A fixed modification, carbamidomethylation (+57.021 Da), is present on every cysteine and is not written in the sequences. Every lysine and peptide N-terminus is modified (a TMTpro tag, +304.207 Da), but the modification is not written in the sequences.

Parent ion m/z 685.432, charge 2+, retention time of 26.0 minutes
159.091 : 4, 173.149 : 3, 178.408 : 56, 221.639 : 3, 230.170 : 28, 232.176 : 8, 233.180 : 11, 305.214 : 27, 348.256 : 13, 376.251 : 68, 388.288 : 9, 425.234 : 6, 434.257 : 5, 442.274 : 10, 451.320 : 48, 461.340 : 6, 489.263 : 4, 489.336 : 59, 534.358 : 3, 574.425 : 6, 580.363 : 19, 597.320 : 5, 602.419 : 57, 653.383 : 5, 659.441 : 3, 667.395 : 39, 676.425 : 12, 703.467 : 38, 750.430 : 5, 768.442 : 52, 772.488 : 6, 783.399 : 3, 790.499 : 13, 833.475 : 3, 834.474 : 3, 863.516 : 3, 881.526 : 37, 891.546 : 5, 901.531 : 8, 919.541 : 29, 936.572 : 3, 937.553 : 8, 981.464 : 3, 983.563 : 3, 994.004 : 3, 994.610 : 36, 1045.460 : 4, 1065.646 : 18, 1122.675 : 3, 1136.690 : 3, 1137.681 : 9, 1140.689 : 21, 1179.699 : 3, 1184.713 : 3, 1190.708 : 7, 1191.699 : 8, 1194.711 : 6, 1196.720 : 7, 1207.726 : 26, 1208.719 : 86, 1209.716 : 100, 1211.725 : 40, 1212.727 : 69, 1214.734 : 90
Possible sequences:
- ALLTSEK, probability 99%
Mods: only the fixed ones
Calculated mass: 1368.8474 Da
Matched intensity: 46%
Backbone bonds with an ion: 6 of 6
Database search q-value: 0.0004
Protein match: Glutathione S-transferase omega-1 (GSTO1, P78417)
Species: Homo sapiens
Specificity: one end was not made by the enzyme
Residues the ladder does not order: none
Ion assignments:
159.091 : 4 ?, 173.149 : 3 ?, 178.408 : 56 ?, 221.639 : 3 ?, 230.170 : 28 ?, 232.176 : 8 ?, 233.180 : 11 ?, 305.214 : 27 whole tag, 348.256 : 13 a1, 376.251 : 68 b1, 388.288 : 9 ?, 425.234 : 6 ?, 434.257 : 5 ?, 442.274 : 10 ?, 451.320 : 48 y1, 461.340 : 6 a2, 489.263 : 4 ?, 489.336 : 59 b2, 534.358 : 3 ?, 574.425 : 6 a3, 580.363 : 19 y2, 597.320 : 5 ?, 602.419 : 57 b3, 653.383 : 5 ?, 659.441 : 3 ?, 667.395 : 39 y3, 676.425 : 12 precursor-H2O^2+, 703.467 : 38 b4, 750.430 : 5 y4-H2O, 768.442 : 52 y4, 772.488 : 6 b5-H2O, 783.399 : 3 ?, 790.499 : 13 b5, 833.475 : 3 ?, 834.474 : 3 ?, 863.516 : 3 y5-H2O, 881.526 : 37 y5, 891.546 : 5 a6, 901.531 : 8 b6-H2O, 919.541 : 29 b6, 936.572 : 3 ?, 937.553 : 8 ?, 981.464 : 3 ?, 983.563 : 3 ?, 994.004 : 3 ?, 994.610 : 36 y6, 1045.460 : 4 ?, 1065.646 : 18 ?, 1122.675 : 3 ?, 1136.690 : 3 ?, 1137.681 : 9 ?, 1140.689 : 21 ?, 1179.699 : 3 ?, 1184.713 : 3 ?, 1190.708 : 7 ?, 1191.699 : 8 ?, 1194.711 : 6 ?, 1196.720 : 7 ?, 1207.726 : 26 ?, 1208.719 : 86 ?, 1209.716 : 100 ?, 1211.725 : 40 ?, 1212.727 : 69 ?, 1214.734 : 90 ?

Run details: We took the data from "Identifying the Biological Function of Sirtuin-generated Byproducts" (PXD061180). Sampled organism(s): Homo sapiens. Sample details: strain: HCT116; material: cell lysate; extract: soluble fraction after 48-58 °C heat gradient; multiplexed treatments: water control, O-acetyl-ADP-ribose, ADP-ribose, nicotinamide, NAD, AMP (1 mM each). The proteins were cleaved with trypsin. MS/MS on Orbitrap Fusion Lumos, fragmentation by HCD.